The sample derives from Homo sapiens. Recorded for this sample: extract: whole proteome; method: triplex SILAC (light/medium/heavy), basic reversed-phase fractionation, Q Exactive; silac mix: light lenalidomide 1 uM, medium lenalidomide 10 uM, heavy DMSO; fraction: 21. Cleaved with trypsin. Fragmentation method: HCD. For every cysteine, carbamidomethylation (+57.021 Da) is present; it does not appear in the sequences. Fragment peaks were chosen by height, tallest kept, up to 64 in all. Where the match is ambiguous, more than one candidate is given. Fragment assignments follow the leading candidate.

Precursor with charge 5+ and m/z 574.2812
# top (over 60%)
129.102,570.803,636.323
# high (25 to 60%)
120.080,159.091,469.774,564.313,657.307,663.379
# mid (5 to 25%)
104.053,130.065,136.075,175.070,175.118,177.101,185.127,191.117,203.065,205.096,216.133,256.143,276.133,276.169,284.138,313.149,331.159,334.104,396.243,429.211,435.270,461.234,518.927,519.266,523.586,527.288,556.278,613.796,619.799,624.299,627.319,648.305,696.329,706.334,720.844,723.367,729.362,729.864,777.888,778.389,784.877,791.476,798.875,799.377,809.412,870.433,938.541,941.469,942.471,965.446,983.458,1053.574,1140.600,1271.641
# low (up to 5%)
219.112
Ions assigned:
175.12 → y1 +R
435.27 → y3 +FL
564.31 → y4 +E
663.38 → y5 +V
791.48 → y6 +K
396.24 → y6++
938.54 → y7 +F
469.77 → y7++
1053.57 → y8 +D
527.29 → y8++
1140.60 → y9 +S
570.80 → y9++
1271.64 → y10 +M
636.32 → y10++
729.36 → y11++ +W
777.89 → y12++ +P
518.93 → y12+++
203.07 → b2 +DS
331.16 → b3 +K
696.33 → b7
809.41 → b8 +L
613.80 → b11++ +KEC
657.31 → b12++ +S
798.88 → b14++ +PW
627.32 → y10-H2O++
720.84 → y11-NH3++
313.15 → b3-H2O
648.31 → b12-H2O++
175.07 → a2
216.13 → int SK
256.14 → int PW-CO
276.17 → int FK
284.14 → int PW
334.10 → int MSD
104.05 → M immonium
120.08 → F immonium
159.09 → W immonium
519.27 → y12+++ iso1
729.86 → y11++ iso1
778.39 → y12++ iso1
799.38 → b14++ iso1
Assignment: DSKPPGNLKECSPWMSDFKVEFLR (99%)
Modified residues: only the fixed ones
Molecular formula: C128H195N33O38S2
Calculated monoisotopic mass: 2866.3782 Da
Mass error: -3.0 ppm
From protein: DNA-dependent protein kinase catalytic subunit (PRKDC, P78527)
Organism: Homo sapiens
Order not fixed by the main ion series: D1-S2, P4-N7, K9-C11, F22-L23